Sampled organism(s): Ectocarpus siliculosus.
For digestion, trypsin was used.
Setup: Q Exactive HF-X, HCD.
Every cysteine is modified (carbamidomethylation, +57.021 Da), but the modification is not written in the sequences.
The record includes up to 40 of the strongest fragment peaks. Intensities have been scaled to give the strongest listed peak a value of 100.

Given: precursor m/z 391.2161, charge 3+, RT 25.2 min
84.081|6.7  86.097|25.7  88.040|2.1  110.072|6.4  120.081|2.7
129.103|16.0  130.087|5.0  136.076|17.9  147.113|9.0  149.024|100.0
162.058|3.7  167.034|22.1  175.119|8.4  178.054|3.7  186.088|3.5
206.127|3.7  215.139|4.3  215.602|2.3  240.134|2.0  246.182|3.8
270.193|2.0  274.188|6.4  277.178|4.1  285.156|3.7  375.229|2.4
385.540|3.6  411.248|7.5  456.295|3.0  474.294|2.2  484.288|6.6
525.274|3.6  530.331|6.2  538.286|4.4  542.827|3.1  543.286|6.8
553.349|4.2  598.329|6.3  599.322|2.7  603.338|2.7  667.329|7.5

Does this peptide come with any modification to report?
No, there is none to report.

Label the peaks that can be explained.
y1+ 175.119, y2+ 274.188, y3+ 411.248, y3++ 206.127, b2+ 270.193, b4+ 484.288, b5+ 598.329, a4+ 456.295, precursor-NH3+++ 385.540, imm L/I 86.097, imm D 88.040, imm H 110.072, imm Y 136.076

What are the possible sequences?
RLVDNYHVR
Reliability: very strong, 99%
Alternatives: none in contention

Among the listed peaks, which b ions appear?
b2, b4 and b5.

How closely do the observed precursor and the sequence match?
Calculated m/z: 391.2159; error: +0.6 ppm.

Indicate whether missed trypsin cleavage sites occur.
The chain stayed uncut after R1, which makes 1.

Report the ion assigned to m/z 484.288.
m/z 484.288 is labelled b4+, which refers to the first 4 residues (RLVD), charge 1+.